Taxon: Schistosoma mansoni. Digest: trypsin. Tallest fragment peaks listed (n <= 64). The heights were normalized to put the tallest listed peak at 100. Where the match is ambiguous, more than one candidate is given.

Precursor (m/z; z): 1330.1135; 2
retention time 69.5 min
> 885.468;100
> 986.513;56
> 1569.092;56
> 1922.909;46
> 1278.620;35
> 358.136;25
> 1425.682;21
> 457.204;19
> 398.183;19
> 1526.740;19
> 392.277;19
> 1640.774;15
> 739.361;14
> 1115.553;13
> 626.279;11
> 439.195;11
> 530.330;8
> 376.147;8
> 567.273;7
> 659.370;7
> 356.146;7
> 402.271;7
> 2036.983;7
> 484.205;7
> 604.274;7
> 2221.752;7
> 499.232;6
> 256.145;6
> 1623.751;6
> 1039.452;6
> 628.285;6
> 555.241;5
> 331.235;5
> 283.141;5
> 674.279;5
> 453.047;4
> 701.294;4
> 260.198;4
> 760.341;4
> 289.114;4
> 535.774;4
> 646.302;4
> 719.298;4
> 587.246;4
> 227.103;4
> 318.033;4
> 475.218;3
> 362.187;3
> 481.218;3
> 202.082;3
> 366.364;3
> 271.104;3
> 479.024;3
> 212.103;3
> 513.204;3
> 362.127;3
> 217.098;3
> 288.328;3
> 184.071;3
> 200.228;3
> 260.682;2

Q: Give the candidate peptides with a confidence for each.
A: SSNSVFNPWNTFYETPEEQAAIK
Reliability: high, 90%

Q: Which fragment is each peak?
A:
260.198 y2
331.235 y3
402.271 y4
530.330 y5
659.370 y6
885.468 y8
986.513 y9
1115.553 y10
1278.620 y11
1425.682 y12
1526.740 y13
1640.774 y14
289.114 b3
376.147 b4
475.218 b5
1623.751 y14-NH3
271.104 b3-H2O
358.136 b4-H2O
457.204 b5-H2O
604.274 b6-H2O
719.298 b7-NH3
184.071 int(SN-H2O)
202.082 int(SN)
212.103 int(NP)
227.103 int(PE)
356.146 int(PEE)
398.183 int(NPW)
484.205 int(PEEQ)
499.232 int(PWNT)
555.241 int(PEEQA)
626.279 int(PEEQAA)
646.302 int(PWNTF)

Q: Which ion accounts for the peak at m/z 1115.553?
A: m/z 1115.553 is labelled y10, which refers to the last 10 residues (ETPEEQAAIK), charge 1+.

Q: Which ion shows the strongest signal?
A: The signal at m/z 885.468 corresponds to y8, namely the last 8 residues (PEEQAAIK), charge 1+.

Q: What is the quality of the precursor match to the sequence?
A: The computed m/z is 1330.1192; the error is therefore -4.3 ppm.

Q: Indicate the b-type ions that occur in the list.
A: b3, b4 and b5.